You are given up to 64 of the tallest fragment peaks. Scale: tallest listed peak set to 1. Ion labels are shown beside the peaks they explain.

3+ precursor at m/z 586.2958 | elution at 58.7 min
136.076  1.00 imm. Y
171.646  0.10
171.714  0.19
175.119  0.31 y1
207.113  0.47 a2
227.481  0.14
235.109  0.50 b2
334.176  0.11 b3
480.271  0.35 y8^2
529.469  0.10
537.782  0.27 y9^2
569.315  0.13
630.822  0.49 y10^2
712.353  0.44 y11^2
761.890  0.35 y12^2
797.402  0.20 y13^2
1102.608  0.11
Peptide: YAVYWDELASEVRR
Confidence: secure
Chemical formula: C80H117N21O24 | Calculated mass: 1755.8580 Da | Mass error: +4.3 ppm | Bonds covered: 7 of 13 | Protein match: Triacylglycerol hydrolase DDHD2 (DDHD2, O94830) | Location: 99-112 | Order not shown by the fragments: E7-R13

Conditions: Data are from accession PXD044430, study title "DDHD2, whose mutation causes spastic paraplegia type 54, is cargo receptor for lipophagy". The material is from Homo sapiens. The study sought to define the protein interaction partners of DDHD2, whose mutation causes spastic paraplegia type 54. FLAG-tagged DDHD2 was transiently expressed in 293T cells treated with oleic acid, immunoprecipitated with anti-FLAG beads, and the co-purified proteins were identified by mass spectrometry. Sample conditions: strain: 293T; material: cell lysate; genotype: FLAG-DDHD2 overexpression; treatment: oleic acid; extract: anti-FLAG immunoprecipitation. Proteolysis was carried out with trypsin. Recorded with HCD fragmentation (instrument: Orbitrap Fusion Lumos).